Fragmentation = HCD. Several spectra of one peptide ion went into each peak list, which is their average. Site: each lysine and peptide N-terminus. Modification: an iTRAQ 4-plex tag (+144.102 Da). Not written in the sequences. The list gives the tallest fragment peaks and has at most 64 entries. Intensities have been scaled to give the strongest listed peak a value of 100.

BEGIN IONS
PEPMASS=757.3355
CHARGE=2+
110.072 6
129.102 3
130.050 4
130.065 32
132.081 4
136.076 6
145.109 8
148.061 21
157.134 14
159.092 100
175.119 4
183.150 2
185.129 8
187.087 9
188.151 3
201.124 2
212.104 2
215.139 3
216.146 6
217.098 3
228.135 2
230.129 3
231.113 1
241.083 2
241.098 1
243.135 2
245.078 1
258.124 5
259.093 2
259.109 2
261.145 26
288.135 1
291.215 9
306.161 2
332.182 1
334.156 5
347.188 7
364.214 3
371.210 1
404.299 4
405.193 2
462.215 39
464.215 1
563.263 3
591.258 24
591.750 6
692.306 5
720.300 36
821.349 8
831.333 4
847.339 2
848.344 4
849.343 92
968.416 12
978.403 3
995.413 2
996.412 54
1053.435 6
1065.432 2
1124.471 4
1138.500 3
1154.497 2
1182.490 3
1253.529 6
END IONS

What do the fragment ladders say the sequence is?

The precursor, m/z 757.3355 with charge state 2+, has neutral mass 1512.656 Da.

y ladder (C-terminus first), start = water + proton (19.018):
y1 148.061: +129.043 = E
y2 261.145: +113.084 = L/I
y3 332.182: +71.037 = A
How far from the last y ion to MH+? 1181.48 = an unread stretch

b ladder (N-terminus first), start = proton (1.007):
b1 216.146: +215.139 = A with the terminal +144.10
b2 347.188: +131.042 = M
b3 462.215: +115.027 = D
b4 591.258: +129.043 = E
b5 720.300: +129.042 = E
b6 849.343: +129.043 = E
b7 996.412: +147.069 = F
b8 1182.490: +186.078 = W
b9 1253.529: +71.039 = A
From the final b ion to the full peptide (MH+, water subtracted): 242.12 = a gap that fits E + L/I (order open)

Peptide: AMDEEEFWALE | calculated mass: 1512.656 Da. The mass differences alone cannot distinguish L from I.

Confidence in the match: 99%
Fragment matches: 148.061 = y1 +E | 261.145 = y2 +L | 332.182 = y3 +A | 216.146 = b1 +A | 347.188 = b2 +M | 462.215 = b3 +D | 591.258 = b4 +E | 720.300 = b5 +E | 849.343 = b6 +E | 996.412 = b7 +F | 1182.490 = b8 +W | 1253.529 = b9 +A | 130.050 = y1-H2O | 243.135 = y2-H2O | 831.333 = b6-H2O | 978.403 = b7-H2O | 188.151 = a1 | 563.263 = a4 | 692.306 = a5 | 821.349 = a6 | 968.416 = a7 | 1154.497 = a8 | 157.134 = internal AL-CO | 185.129 = internal AL | 230.129 = internal WA-CO | 241.083 = internal EE-H2O | 245.078 = internal DE | 258.124 = internal WA | 259.093 = internal EE | 306.161 = internal FW-CO | 334.156 = internal FW | 371.210 = internal WAL | 405.193 = internal FWA | 159.092 = immonium W | 145.109 = tag ion